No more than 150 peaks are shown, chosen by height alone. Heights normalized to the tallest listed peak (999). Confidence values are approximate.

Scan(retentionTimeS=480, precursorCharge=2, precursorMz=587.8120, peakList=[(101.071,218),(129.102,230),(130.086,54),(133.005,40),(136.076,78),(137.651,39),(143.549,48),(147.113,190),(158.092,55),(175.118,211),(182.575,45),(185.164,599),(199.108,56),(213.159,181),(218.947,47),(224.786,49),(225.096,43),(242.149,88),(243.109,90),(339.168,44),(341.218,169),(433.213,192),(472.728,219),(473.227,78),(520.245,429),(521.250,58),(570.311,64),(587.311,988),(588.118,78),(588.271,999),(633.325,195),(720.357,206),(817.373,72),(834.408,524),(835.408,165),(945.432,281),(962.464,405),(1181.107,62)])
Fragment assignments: 101.07 [immonium Q] | 158.09 [y1-NH3] | 175.12 [y1] | 185.16 [a2] | 213.16 [b2] | 242.15 [LQ internal] | 243.11 [QN internal] | 341.22 [b3] | 433.21 [y4] | 472.73 [y9-H2O^2+] | 473.23 [y9-H2O^2+ 13C] | 520.25 [y5] | 521.25 [y5 13C] | 633.33 [y6] | 720.36 [y7] | 817.37 [y8-NH3] | 834.41 [y8] | 835.41 [y8 13C] | 945.43 [y9-NH3] | 962.46 [y9]
Interpretation: VLQNSLSGNSR
Est. probability: 99%
Modifications: none; Elemental formula: C47H83N17O18; Calculated mass: 1173.6102 Da; Error: -0.6 ppm; Matched intensity: 58%; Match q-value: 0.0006; Source protein: Kinesin-related protein 11 (kif11, Q6S001); Residues: 365-375; Organism: Dictyostelium discoideum; Neutral mass: 1173.609 Da

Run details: The study covers Dictyostelium discoideum and Salmonella enterica subsp. enterica serovar Typhimurium str. 14028S. Experimental condition: fraction: gel slice 4. Enzyme: trypsin. The mass spectrometer used was Q Exactive, with HCD as the fragmentation method.